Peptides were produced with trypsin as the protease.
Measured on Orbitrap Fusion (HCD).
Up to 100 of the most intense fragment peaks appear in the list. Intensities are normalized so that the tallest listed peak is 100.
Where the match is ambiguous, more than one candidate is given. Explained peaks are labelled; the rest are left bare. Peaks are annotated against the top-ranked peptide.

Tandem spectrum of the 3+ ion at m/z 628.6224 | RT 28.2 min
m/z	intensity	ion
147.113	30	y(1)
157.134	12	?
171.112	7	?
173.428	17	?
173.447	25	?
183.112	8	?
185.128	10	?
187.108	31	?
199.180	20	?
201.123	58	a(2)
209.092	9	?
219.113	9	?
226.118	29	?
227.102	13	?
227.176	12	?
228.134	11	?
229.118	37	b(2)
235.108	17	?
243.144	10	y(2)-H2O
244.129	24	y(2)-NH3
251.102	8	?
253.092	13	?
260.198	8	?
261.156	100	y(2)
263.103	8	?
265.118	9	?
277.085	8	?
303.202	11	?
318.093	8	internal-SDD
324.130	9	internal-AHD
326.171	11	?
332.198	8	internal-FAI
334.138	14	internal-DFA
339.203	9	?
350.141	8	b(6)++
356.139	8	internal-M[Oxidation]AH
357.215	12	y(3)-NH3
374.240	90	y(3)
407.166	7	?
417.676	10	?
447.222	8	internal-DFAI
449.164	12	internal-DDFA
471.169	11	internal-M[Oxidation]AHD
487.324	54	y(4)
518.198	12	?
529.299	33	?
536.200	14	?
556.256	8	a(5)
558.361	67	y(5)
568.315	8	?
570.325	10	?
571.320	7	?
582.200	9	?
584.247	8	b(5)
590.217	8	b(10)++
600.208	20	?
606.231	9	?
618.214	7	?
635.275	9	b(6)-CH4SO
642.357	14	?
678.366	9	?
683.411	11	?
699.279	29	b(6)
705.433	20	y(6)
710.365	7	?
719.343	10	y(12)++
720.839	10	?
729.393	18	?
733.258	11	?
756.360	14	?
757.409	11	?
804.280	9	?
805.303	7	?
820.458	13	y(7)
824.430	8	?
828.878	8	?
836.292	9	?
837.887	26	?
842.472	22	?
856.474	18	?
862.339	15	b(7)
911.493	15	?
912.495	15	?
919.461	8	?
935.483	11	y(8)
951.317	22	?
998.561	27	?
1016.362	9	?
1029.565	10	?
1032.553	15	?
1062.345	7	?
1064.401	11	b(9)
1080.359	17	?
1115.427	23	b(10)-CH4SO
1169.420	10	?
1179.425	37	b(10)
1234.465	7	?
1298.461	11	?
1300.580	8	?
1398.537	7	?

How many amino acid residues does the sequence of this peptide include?
It has 16 residues.

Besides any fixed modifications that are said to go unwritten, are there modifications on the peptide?
Reportable modification: yes; oxidation on M3.

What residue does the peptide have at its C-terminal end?
Lysine, written K.

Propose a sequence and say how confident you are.
VEM[Oxidation]AHDYSDDFAILNK (confidence 0.99)
Likely also present: KAQELINNIVVEPEVGK (3+), giving 303.202 is y(3), 529.299 is y(5), 570.325 is b(5), 683.411 is b(6), 757.409 is y(7), 856.474 is y(8), 911.493 is b(8)